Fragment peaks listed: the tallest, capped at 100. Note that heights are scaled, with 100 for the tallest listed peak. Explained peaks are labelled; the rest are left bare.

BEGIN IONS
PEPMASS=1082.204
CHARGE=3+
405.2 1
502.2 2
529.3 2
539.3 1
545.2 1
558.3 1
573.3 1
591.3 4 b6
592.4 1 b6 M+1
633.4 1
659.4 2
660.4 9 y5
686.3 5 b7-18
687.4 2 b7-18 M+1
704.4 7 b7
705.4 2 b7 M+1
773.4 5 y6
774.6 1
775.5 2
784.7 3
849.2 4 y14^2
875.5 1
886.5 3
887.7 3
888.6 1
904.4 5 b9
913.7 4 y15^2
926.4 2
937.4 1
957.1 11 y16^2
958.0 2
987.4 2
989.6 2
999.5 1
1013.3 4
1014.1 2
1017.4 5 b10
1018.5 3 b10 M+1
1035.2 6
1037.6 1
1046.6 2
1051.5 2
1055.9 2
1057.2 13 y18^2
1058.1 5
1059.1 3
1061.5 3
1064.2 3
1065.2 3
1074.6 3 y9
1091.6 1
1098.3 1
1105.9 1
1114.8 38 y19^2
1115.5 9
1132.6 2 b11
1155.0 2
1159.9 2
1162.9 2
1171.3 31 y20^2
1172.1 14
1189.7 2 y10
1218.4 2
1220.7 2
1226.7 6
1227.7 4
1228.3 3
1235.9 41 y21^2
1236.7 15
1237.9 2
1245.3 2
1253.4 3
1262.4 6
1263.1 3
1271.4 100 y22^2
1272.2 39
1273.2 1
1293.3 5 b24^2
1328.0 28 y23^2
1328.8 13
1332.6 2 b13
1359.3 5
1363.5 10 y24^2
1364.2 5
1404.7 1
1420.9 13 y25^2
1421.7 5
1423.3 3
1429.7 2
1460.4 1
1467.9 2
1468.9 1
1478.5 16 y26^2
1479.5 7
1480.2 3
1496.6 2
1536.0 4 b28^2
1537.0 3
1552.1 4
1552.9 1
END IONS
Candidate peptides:
1) AAFDDAIAELDSLSEESYKDSTLIMQLLR - 99%
Molecular formula: C141H226N34O51S; Theoretical neutral mass: 3243.5857 Da; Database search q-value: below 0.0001; Residues the ladder does not order: A1-F3, S12-L13, E16-K19, S21-L23, M25-L28

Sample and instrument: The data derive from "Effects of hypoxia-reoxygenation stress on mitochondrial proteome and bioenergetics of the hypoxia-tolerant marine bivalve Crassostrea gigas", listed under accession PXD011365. Sample: Magallana gigas. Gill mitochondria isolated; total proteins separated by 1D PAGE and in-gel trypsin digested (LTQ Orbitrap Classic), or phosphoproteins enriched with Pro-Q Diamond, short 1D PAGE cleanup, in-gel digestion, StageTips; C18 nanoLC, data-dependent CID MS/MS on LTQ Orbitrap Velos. The sample: material: gill mitochondria; extract: phosphoprotein-enriched mitochondrial proteins. The proteins were cleaved with trypsin. Fragments were measured at unit resolution, so match them within 0.5 m/z.